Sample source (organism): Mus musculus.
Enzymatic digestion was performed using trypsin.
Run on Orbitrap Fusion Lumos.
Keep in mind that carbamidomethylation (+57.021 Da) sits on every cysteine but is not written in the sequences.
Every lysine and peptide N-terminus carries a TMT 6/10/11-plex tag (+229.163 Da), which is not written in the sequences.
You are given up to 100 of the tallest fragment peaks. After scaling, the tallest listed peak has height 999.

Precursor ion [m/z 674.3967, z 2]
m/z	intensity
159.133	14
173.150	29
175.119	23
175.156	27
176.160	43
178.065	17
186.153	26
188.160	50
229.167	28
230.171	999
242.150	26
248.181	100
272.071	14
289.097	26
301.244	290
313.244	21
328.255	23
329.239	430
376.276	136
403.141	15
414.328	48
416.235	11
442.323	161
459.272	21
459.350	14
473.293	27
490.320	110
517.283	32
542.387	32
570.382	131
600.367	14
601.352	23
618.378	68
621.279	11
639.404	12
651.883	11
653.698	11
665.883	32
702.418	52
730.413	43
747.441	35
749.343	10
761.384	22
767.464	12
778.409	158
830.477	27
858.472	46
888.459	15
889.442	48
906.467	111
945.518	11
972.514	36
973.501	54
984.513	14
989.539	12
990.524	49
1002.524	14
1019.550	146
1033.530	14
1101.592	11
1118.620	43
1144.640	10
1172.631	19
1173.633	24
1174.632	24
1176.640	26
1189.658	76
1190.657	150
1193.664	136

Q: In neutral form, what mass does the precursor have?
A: From (m/z − 1.00728) × 2 we get 1346.779 Da.

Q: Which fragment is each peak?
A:
- 376.276: y(1)
- 490.320: y(2)
- 618.378: y(3)
- 778.409: y(4)
- 906.467: y(5)
- 1019.550: y(6)
- 329.239: b(1)
- 442.323: b(2)
- 570.382: b(3)
- 730.413: b(4)
- 858.472: b(5)
- 972.514: b(6)
- 473.293: y(2)-NH3
- 600.367: y(3)-H2O
- 601.352: y(3)-NH3
- 761.384: y(4)-NH3
- 889.442: y(5)-NH3
- 1002.524: y(6)-NH3
- 301.244: a(1)
- 414.328: a(2)
- 542.387: a(3)
- 702.418: a(4)
- 830.477: a(5)
- 665.883: precursor-NH3++
- 242.150: internal-IQ
- 289.097: internal-QC
- 403.141: internal-CQN
- 230.171: intact tag

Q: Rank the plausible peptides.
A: VIQCQNK
Reliability: 99%

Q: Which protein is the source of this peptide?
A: Store-operated calcium entry-associated regulatory factor (Saraf, Q8R3Q0), residues 81 to 87.

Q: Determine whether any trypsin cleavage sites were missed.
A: Zero missed sites.

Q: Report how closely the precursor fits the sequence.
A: Referenced to the computed m/z of 674.3946, the error is +3.1 ppm.

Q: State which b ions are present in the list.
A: b1, b2, b3, b4, b5 and b6.